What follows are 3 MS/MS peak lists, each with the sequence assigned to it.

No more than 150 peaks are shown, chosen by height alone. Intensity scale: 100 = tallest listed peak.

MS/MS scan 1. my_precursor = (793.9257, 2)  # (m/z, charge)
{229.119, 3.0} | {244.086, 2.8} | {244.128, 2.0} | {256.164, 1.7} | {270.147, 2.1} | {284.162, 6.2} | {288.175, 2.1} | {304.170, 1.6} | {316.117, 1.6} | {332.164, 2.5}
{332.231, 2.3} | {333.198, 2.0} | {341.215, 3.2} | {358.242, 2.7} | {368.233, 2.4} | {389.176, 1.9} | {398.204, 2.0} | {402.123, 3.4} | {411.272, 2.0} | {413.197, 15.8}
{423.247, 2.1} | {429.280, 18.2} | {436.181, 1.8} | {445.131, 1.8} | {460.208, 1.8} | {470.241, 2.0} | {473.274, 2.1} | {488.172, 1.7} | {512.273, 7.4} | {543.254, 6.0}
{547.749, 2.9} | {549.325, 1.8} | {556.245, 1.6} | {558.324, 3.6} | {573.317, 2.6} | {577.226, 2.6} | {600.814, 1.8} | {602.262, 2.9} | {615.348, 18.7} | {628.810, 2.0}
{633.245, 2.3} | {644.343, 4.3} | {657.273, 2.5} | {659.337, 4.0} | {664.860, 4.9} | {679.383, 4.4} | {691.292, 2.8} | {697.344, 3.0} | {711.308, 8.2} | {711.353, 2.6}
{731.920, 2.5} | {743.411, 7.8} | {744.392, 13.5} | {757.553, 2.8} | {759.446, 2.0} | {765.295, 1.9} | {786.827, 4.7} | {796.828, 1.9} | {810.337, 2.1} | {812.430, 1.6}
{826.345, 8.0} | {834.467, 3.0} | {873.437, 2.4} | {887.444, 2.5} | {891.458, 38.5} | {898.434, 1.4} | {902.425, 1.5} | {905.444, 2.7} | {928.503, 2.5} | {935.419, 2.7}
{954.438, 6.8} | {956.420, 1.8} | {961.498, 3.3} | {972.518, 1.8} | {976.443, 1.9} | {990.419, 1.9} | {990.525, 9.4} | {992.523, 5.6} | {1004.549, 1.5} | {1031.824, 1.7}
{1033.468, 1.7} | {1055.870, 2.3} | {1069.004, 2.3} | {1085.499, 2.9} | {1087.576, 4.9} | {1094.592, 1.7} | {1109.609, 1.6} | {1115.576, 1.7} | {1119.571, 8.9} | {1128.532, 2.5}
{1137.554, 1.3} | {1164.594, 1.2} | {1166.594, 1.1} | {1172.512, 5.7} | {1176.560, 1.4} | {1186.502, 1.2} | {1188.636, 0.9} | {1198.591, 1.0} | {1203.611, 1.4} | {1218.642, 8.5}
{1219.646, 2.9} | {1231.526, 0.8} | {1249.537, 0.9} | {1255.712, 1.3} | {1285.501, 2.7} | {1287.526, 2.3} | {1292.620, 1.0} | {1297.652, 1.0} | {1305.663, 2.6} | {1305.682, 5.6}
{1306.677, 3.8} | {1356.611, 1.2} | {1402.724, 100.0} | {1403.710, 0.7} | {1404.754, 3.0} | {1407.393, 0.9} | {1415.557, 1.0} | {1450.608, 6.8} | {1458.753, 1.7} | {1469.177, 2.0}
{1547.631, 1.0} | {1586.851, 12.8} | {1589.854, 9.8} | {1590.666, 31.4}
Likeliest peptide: AIPSVEVFEGEPGKK, 99%
Modifications: none | Chemical formula: C72H115N17O23 | Bond coverage: 11 of 14 | From protein: Peroxiredoxin-5, mitochondrial (Prdx5, P99029) | Peptide ends: one end was not made by the enzyme | Order taken from the database: A1-I2, G13-K15
Annotated peaks: y3 +GKK at 332.231, y4 +P at 429.280, y5 +E at 558.324, y6 +G at 615.348, y7 +E at 744.392, y8 +F at 891.458, y9 +V at 990.525, y10 +E at 1119.571, y11 +V at 1218.642, y12 +S at 1305.663, y13 +P at 1402.724, b9 at 972.518, y4-H2O at 411.272, y8-H2O at 873.437, y11-H2O²⁺ at 600.814, y12-H2O²⁺ at 644.343, precursor at 1586.851, int. VE at 229.119, int. PSV at 284.162, int. EGE at 316.117, int. PSVEV at 512.273, int. PSVEVF at 659.337, y11 isotope at 1219.646, y12 isotope at 1306.677

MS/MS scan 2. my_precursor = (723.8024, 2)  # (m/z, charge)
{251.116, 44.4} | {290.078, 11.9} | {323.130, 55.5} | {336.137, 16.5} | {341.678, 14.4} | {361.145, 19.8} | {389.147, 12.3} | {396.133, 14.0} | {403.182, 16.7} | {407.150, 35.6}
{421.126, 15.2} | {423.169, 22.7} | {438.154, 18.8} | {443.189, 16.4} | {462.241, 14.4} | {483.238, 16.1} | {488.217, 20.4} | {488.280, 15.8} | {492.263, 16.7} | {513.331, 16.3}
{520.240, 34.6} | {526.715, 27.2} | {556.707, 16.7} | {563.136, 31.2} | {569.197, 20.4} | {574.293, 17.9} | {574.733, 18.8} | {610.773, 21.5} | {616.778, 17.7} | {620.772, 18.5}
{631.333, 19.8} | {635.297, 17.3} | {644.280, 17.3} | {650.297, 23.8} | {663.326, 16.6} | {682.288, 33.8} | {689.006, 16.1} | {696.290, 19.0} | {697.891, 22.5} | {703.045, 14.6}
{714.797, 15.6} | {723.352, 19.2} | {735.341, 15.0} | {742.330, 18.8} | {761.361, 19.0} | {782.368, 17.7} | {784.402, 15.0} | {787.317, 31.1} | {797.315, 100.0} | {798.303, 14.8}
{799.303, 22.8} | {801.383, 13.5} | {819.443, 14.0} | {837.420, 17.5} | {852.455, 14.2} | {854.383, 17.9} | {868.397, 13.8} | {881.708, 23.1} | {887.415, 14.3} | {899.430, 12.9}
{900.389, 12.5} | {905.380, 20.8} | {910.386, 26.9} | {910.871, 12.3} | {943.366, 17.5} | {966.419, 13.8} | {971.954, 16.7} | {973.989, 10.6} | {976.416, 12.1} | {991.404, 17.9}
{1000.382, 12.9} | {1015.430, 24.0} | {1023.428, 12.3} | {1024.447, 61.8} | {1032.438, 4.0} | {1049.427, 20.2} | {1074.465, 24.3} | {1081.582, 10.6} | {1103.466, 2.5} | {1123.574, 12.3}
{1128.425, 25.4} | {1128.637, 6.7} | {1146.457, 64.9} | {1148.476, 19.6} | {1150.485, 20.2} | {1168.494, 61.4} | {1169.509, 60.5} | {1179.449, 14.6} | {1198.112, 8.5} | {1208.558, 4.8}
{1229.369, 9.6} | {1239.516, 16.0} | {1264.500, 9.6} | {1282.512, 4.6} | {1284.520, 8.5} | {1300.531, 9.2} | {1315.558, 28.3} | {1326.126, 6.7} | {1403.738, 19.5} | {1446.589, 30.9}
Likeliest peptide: MFGSNLDLMDPGQ, carrying a sodium ion in place of a proton (+21.982 Da) at an undetermined site, 90%
From protein: cAMP-dependent protein kinase type II-alpha regulatory subunit (Prkar2a, P12367)
Annotated peaks: y4 at 438.154, y5 +M at 569.197, y6 +L at 682.288, y7 +D at 797.315, y8 +L at 910.386, y9 +N at 1024.447, y11 +GS at 1168.494, y12 +F at 1315.558, b3 +MFG at 336.137, b4 +S at 423.169, b6 +NL at 650.297, b10 at 1146.457, b12 +PG at 1300.531, y4-NH3 at 421.126, y11-H2O at 1150.485, b12-H2O at 1282.512, precursor-H2O²⁺ at 714.797

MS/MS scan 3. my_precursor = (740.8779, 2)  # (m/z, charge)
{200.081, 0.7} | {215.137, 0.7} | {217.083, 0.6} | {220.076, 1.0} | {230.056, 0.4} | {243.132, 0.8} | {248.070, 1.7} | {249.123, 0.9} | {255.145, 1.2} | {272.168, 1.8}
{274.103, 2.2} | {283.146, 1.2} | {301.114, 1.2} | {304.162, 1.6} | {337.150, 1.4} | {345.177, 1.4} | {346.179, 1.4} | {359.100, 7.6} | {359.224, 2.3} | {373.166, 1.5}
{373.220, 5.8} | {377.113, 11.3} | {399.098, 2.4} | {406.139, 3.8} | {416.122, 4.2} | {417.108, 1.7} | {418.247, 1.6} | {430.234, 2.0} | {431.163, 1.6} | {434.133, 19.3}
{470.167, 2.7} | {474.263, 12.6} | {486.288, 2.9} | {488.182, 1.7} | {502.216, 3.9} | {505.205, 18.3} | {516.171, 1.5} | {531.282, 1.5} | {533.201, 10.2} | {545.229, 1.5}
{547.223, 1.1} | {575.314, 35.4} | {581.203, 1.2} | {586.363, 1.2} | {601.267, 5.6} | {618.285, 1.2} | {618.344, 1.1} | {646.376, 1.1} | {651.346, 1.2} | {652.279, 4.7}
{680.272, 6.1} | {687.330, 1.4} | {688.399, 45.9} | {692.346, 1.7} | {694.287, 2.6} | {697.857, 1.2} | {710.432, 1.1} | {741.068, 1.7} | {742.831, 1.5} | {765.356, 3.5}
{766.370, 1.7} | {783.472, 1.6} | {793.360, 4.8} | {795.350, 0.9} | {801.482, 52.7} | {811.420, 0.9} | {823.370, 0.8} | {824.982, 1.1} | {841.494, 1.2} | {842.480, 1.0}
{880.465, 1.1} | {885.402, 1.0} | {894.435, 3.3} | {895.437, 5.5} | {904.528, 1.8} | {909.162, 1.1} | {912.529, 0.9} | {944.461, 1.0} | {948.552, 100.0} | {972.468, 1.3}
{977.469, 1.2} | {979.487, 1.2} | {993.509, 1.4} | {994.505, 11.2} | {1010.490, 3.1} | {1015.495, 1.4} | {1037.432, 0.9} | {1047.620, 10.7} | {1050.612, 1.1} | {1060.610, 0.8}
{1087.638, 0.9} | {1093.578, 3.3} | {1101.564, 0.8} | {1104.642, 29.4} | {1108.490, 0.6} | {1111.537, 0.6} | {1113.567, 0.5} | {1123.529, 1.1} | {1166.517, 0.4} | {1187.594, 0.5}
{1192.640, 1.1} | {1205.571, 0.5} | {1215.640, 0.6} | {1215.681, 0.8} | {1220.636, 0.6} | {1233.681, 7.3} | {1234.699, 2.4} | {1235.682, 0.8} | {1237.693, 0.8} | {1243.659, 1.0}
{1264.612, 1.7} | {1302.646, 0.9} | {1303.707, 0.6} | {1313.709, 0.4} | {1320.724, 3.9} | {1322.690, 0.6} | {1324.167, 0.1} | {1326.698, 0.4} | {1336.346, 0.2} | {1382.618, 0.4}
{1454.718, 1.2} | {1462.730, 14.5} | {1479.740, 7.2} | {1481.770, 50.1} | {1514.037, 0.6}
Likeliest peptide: C[Carbamidomethyl]SEGVFLLTTTPR, 99%
Modifications: carbamidomethylation on C1 | Chemical formula: C64H105N17O21S | Bond coverage: 11 of 12 | From protein: Splicing factor, proline- and glutamine-rich (Sfpq, Q8VIJ6) | Order taken from the database: P12-R13
Annotated peaks: y2 +PR at 272.168, y3 +T at 373.220, y4 +T at 474.263, y5 +T at 575.314, y6 +L at 688.399, y7 +L at 801.482, y8 +F at 948.552, y9 +V at 1047.620, y10 +G at 1104.642, y11 +E at 1233.681, y12 +S at 1320.724, b2 +C[Carbamidomethyl]S at 248.070, b3 +E at 377.113, b4 +G at 434.133, b5 +V at 533.201, b6 +F at 680.272, b7 +L at 793.360, y2-NH3 at 255.145, y7-H2O at 783.472, y11-H2O at 1215.681, b2-H2O at 230.056, b3-H2O at 359.100, b4-H2O at 416.122, a2 at 220.076, a4 at 406.139, a5 at 505.205, a6 at 652.279, a7 at 765.356, int. LT at 215.137, int. SE at 217.083, int. SEG at 274.103

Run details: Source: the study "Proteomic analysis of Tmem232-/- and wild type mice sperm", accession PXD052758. Sample from Mus musculus. Digestion protease: trypsin. Note that the instrument was timsTOF Pro. These are deconvoluted peaks, so an ion of higher charge, the precursor included, can appear at its 1+ m/z.